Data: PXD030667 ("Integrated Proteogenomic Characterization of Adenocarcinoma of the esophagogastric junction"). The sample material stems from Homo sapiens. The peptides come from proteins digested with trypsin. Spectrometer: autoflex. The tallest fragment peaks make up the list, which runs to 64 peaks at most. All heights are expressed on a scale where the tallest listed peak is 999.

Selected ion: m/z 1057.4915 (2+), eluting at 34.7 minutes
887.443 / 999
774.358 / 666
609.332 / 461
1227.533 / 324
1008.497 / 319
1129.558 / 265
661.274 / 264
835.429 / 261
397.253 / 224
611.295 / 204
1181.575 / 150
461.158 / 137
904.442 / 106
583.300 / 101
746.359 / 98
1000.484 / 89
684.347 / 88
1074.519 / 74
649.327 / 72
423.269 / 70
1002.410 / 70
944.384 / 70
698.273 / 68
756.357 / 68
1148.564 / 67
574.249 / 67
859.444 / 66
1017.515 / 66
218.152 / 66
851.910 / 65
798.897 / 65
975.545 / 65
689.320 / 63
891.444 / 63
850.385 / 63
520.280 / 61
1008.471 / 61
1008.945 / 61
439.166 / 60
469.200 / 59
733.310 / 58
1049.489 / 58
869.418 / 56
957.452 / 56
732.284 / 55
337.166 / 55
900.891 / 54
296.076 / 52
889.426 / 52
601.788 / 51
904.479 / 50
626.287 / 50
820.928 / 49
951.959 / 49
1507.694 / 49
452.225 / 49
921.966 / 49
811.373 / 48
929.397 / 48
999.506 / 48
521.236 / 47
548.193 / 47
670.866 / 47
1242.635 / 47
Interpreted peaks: {"397.253": "y3 +LHK", "609.332": "y5 +PD", "835.429": "y7 +PE", "1227.533": "y10 +PQS[+79.9663]", "900.891": "y14(2+)", "611.295": "b5", "774.358": "b6 +Y", "887.443": "b7 +I", "904.442": "y8-98", "1129.558": "y10-98", "1242.635": "y11-98", "851.910": "y14-98(2+)", "951.959": "y16-98(2+)", "1181.575": "b10-98", "583.300": "a5", "746.359": "a6", "859.444": "a7", "1008.497": "p-98(2+)", "461.158": "HC[+57.0215]Y internal", "548.193": "SHC[+57.0215]Y internal", "689.320": "PEPDLH internal"}
Plausible peptides: {"LISHC[+57.0215]YIPQS[+79.9663]PEPDLHK": "99%"}
Modifications: carbamidomethylation on C5 and phosphorylation on S10
Formula: C91H141N24O30PS
Calculated monoisotopic mass: 2112.9704 Da
Error: -0.9 ppm
Intensity explained: 63%
Bond coverage: 7 of 16
Precursor neutral mass: 2112.968 Da
Residues whose order the peaks leave open: L1-S3, H4-C5, P8-S10, P11-E12, P13-D14, L15-K17